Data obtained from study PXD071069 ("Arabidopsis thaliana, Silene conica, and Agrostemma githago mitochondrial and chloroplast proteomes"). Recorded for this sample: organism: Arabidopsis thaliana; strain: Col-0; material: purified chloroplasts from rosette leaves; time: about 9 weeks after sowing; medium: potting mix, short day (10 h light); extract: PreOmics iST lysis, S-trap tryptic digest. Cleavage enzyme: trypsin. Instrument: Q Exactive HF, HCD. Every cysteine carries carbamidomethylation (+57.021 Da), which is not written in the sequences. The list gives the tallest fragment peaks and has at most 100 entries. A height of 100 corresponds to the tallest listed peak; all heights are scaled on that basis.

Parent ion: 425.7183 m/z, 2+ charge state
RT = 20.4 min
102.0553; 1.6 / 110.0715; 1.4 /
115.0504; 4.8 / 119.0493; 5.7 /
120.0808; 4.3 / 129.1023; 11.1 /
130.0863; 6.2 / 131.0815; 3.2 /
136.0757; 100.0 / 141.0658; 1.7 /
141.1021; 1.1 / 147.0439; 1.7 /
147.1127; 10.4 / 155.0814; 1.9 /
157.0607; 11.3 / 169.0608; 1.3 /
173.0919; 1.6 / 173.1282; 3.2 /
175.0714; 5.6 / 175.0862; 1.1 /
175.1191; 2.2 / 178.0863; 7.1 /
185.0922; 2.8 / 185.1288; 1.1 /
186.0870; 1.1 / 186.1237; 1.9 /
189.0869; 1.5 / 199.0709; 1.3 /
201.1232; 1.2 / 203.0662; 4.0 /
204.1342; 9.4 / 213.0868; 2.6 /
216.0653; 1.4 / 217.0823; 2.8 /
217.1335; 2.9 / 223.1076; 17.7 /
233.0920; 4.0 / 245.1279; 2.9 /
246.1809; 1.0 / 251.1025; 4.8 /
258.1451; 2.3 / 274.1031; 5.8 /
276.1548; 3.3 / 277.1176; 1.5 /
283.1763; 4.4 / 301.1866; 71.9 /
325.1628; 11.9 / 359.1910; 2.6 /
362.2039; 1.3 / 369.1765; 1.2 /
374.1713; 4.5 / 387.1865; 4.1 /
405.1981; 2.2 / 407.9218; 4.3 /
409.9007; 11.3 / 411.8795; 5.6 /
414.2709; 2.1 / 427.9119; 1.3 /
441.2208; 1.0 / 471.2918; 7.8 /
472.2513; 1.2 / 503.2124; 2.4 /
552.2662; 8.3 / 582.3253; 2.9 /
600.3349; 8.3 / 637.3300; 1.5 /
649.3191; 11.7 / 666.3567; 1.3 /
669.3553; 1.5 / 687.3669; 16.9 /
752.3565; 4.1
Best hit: YSEGLPGK (confident)
Modifications: none | Chemical formula: C38H59N9O13 | Error: -1.4 ppm
Fragment matches: 102.0553 = imm E, 129.1023 = y1-H2O, 130.0863 = y1-NH3, 136.0757 = imm Y, 147.1127 = y1, 155.0814 = int. PG, 186.1237 = y2-H2O, 189.0869 = int. SE-CO, 199.0709 = int. SE-H2O, 204.1342 = y2, 217.0823 = int. SE, 223.1076 = a2, 233.0920 = b2-H2O, 251.1025 = b2, 274.1031 = int. SEG, 283.1763 = y3-H2O, 301.1866 = y3, 387.1865 = int. SEGL, 414.2709 = y4, 471.2918 = y5, 582.3253 = y6-H2O, 600.3349 = y6, 669.3553 = y7-H2O, 687.3669 = y7